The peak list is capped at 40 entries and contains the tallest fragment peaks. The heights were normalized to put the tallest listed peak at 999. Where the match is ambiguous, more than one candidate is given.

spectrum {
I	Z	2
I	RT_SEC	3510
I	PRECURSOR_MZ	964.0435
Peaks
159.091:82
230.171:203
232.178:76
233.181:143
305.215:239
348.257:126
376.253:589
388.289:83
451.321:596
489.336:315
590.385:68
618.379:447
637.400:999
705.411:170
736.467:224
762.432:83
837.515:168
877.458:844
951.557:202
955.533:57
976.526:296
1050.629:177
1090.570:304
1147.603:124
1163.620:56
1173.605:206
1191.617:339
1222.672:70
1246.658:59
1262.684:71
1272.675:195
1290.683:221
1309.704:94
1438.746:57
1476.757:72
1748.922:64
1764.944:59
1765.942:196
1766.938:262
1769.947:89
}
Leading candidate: [+304.2071]-ALESGDVNTVWK[+304.2071], probability 99%
PTMs: a TMTpro tag on the N-terminus and a TMTpro tag on K12; Formula: C74[13C]14H141N17[15N]4O26; Monoisotopic mass: 1926.0708 Da; Backbone bonds with an ion: 11 of 11; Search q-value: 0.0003; Source protein: Ras GTPase-activating-like protein IQGAP1 (IQGAP1, P46940); Taxon: Homo sapiens; Precursor neutral mass: 1926.072 Da
Marked peaks: 451.321 = y1, 637.400 = y2, 736.467 = y3, 837.515 = y4, 951.557 = y5, 1050.629 = y6, 1222.672 = y8, 1309.704 = y9, 1438.746 = y10, 376.253 = b1, 489.336 = b2, 618.379 = b3, 705.411 = b4, 762.432 = b5, 877.458 = b6, 976.526 = b7, 1090.570 = b8, 1191.617 = b9, 1290.683 = b10, 1476.757 = b11, 1173.605 = b9-H2O, 1272.675 = b10-H2O, 348.257 = a1, 590.385 = a3, 1163.620 = a9, 1262.684 = a10, 955.533 = prec-NH3++, 159.091 = immonium W, 305.215 = intact tag

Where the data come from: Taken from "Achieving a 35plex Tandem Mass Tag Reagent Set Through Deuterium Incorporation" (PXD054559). Sample from Homo sapiens. Recorded for this sample: material: cells. Peptides were produced with trypsin as the protease. The technique used to fragment the peptides was HCD.